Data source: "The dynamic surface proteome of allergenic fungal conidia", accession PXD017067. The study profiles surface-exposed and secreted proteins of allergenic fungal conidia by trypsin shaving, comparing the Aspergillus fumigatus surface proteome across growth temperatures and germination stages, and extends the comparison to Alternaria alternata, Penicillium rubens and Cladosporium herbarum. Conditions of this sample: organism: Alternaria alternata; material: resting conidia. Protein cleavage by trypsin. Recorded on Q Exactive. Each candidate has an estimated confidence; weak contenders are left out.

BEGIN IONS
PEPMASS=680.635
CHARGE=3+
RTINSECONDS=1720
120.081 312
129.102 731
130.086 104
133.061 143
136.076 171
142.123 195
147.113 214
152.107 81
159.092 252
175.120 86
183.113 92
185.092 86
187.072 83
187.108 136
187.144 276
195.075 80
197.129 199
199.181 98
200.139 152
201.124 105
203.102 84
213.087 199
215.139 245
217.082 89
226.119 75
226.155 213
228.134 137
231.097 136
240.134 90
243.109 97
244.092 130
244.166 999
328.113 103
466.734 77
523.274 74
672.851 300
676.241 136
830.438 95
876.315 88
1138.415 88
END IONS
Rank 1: LTETDVFDAEKDDSDDPK (0.60); alternatively another sequence or form (0.40)
Neutral mass: 2038.883 Da
Assigned peaks: 120.081 [Imm-F], 129.102 [y(1)-H2O], 130.086 [y(1)-NH3], 147.113 [y(1)], 187.144 [a(2)], 197.129 [b(2)-H2O], 215.139 [b(2)], 226.155 [y(2)-H2O], 244.166 [y(2)], 328.113 [internal DDP]